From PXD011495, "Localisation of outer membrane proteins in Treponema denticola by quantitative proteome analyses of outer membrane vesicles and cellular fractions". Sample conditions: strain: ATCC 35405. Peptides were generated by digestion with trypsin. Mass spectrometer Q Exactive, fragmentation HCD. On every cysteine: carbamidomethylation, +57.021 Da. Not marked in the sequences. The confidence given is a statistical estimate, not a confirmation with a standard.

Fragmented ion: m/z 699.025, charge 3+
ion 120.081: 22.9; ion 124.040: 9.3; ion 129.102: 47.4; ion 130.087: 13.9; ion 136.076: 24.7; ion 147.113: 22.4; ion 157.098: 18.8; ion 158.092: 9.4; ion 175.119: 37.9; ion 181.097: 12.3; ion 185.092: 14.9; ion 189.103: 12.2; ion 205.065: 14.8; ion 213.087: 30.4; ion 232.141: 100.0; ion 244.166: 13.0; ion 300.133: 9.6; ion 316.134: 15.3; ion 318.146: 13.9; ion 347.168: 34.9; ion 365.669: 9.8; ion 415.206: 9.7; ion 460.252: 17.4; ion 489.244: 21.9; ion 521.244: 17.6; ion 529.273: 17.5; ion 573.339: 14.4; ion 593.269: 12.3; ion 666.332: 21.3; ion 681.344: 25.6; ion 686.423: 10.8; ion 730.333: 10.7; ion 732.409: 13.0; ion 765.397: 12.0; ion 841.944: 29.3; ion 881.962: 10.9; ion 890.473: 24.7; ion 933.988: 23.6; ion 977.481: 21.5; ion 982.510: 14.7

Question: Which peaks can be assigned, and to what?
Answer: 157.10 int. PS-CO; 158.09 y1-NH3; 175.12 y1; 185.09 int. PS; 232.14 y2; 316.13 b3; 347.17 y3; 460.25 y4; 573.34 y5; 686.42 y6; 841.94 y15++; 881.96 y16-NH3++; 890.47 y16++; 933.99 y17++; 982.51 y18++

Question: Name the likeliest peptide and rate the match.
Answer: {"MPSPPGRVEENSQIIIN[+0.9840]GR": 0.99}

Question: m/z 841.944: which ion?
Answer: m/z 841.944 is assigned as y15++, that is, the last 15 residues (PGRVEENSQIIINGR), charge 2+.

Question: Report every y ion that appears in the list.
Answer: y1, y2, y3, y4, y5, y6, y15, y16, y17 and y18.

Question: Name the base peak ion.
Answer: The ion observed at m/z 232.141 is y2. It represents the last 2 residues (GR), charge 1+.